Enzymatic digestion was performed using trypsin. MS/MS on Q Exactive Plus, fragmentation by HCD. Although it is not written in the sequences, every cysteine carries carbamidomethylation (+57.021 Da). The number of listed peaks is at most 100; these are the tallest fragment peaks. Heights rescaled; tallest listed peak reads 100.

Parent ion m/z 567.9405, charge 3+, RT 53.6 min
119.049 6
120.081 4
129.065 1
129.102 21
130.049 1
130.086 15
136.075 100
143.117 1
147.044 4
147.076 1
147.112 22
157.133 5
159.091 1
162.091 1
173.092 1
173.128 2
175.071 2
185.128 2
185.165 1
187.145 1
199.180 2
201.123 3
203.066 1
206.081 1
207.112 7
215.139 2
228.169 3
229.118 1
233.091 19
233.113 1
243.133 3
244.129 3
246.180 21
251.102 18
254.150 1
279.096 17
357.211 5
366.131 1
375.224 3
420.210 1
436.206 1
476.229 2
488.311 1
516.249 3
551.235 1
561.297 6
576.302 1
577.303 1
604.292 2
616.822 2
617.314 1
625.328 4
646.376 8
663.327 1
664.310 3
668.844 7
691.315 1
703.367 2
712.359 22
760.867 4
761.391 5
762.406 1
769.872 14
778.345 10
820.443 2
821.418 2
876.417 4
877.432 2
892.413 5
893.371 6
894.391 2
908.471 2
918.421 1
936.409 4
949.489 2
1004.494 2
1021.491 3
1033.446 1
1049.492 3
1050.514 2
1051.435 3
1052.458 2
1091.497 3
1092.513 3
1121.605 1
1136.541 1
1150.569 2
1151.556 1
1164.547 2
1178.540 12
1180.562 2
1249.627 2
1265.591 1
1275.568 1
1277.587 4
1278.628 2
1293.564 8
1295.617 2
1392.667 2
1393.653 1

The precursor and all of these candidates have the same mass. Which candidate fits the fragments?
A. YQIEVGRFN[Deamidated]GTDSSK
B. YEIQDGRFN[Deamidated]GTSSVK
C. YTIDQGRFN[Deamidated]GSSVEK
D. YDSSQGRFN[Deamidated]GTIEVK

YDSSQGRFN[Deamidated]GTIEVK, option D.

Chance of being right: 99%
Labelled peaks:
ion	m/z
immonium F	120.08
y1-H2O	129.10
y1-NH3	130.09
immonium Y	136.08
int. SS-CO	147.08
y1	147.11
int. SS	175.07
int. TI-CO	187.15
int. EV-CO	201.12
int. DS	203.07
int. TI	215.14
y2-H2O	228.17
int. EV	229.12
int. IE	243.13
y2	246.18
a2	251.10
b2	279.10
y3-H2O	357.21
b3	366.13
y3	375.22
y4	488.31
y10++	561.30
y11-NH3++	616.82
y11++	625.33
y6	646.38
y12++	668.84
y13++	712.36
y14-H2O++	760.87
y7	761.39
y14++	769.87
b14++	778.35
y8	908.47
y10	1121.61